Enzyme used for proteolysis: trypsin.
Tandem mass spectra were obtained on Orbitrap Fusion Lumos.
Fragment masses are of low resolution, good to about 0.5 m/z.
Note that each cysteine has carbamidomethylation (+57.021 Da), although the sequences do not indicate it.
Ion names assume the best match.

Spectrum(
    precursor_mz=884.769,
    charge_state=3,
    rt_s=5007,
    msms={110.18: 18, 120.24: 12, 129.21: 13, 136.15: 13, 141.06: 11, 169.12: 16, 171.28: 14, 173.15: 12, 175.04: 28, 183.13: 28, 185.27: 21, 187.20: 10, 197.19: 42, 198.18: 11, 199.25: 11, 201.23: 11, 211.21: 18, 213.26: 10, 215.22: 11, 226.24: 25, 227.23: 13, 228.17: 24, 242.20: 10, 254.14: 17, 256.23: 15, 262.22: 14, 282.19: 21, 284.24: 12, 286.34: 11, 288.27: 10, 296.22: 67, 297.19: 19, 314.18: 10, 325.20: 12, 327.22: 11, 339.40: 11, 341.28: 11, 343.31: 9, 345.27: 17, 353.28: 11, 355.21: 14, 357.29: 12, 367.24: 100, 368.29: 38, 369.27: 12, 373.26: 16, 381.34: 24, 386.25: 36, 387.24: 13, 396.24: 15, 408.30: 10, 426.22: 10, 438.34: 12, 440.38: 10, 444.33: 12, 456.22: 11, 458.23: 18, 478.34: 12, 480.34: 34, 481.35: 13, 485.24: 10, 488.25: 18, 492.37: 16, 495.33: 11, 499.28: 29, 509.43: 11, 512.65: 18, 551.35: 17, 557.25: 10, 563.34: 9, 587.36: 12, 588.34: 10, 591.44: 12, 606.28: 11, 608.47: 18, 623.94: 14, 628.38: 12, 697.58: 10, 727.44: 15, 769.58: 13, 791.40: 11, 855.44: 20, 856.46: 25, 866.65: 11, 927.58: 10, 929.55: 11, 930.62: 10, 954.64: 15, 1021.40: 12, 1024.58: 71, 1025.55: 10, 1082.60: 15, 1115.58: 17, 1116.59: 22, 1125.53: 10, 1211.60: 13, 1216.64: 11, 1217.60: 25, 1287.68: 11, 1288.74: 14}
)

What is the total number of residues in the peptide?
A total of 24 residues.

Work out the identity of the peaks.
175.04: y1; 345.27: y3; 492.37: y4; 606.28: y5; 856.46: y7; 927.58: y8; 1024.58: y9; 1125.53: y10; 228.17: b2; 325.20: b3; 438.34: b4; 509.43: b5; 608.47: b6; 256.23: y2-H2O; 327.22: y3-H2O; 120.24: immonium F; 136.15: immonium Y; 1025.55: y9 iso1

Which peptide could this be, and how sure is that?
INPIAVPQFDSTDETPASYNFAVR
P(correct): 99%
Other candidates: nothing close

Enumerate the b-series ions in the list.
b2, b3, b4, b5 and b6.

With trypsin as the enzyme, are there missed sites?
No missed sites.

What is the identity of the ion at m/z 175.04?
That peak, m/z 175.04, is y1: the last residue (R), charge 1+.

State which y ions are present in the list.
y1, y3, y4, y5, y7, y8, y9 and y10.